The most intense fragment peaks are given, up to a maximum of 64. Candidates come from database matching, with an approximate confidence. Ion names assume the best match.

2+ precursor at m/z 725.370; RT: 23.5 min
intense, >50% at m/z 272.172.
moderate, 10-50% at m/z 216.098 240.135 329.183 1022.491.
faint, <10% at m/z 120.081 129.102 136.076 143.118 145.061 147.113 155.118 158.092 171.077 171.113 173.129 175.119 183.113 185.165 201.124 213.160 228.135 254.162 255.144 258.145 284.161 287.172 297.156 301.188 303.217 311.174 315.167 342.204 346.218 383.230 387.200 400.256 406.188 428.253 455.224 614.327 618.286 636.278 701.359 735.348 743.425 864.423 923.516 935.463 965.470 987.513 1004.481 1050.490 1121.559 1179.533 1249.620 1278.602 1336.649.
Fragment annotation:
ion	m/z
y1 +R	175.12
y2 +P	272.17
y3 +D	387.20
y5 +NI	614.33
y6 +S	701.36
y7 +Y	864.42
y8 +T	965.47
y9 +G	1022.49
y10 +V	1121.56
y12 +GA	1249.62
y13 +S	1336.65
b2 +LS	201.12
b3 +G	258.15
b4 +A	329.18
b5 +V	428.25
y1-NH3	158.09
y2-H2O	254.16
y2-NH3	255.14
y9-H2O	1004.48
b2-H2O	183.11
b3-H2O	240.14
b4-H2O	311.17
a2	173.13
a4	301.19
a5	400.26
AV-CO internal	143.12
SG internal	145.06
AV internal	171.11
SGA internal	216.10
NI internal	228.14
SNI-H2O internal	297.16
SNI internal	315.17
imm Y	136.08
Proposed peptide: LSGAVGTYSNIDPR
Estimated probability: 99%
Modifications: none | Share of listed intensity explained: 84% | Cleavages seen: 12 of 13 | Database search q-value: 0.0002 | Neutral mass: 1448.725 Da | Residues the ladder does not order: N10-I11

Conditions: Digestion enzyme: trypsin. MS instrument: Q Exactive HF | fragmentation: HCD.